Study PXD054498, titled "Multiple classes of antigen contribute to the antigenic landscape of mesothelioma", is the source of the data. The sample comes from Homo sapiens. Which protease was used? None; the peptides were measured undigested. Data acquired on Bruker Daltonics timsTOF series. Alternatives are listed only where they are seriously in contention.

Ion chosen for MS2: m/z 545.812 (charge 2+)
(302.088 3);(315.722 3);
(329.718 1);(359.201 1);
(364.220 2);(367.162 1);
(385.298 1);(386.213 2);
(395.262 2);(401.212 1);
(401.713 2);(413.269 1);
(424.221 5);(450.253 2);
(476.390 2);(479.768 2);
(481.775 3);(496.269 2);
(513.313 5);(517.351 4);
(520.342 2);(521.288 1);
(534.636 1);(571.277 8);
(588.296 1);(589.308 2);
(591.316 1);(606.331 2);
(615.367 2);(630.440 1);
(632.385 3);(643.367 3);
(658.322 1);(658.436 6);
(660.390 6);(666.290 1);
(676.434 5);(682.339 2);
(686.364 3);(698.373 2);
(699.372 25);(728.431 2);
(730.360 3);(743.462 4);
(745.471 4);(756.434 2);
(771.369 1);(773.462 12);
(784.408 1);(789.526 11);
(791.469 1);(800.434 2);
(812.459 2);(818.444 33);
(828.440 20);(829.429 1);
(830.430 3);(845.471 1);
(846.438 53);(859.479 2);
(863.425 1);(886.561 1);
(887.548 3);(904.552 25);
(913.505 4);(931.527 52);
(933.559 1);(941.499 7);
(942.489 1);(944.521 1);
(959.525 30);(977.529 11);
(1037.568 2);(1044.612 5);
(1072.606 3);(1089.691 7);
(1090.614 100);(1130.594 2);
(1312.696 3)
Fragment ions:
y6^2	395.262
int. DLRK	513.313
y4	520.342
b5	571.277
y5	676.434
b6-17	682.339
b6	699.372
y6	789.526
a7	818.444
b7-18	828.440
b7	846.438
y7	904.552
a8	931.527
b8-18	941.499
b8-17	942.489
b8	959.525
prec	1090.614
Peptide call: GEDLRKFIL
Certainty: almost certain
Modifications: none
Calculated mass: 1089.6182 Da
Intensity explained: 71%
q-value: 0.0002
Protein match: Headcase protein homolog (HECA, Q9UBI9)
Organism: Homo sapiens
Neutral mass: 1089.609 Da
Order not fixed by the main ion series: G1-E2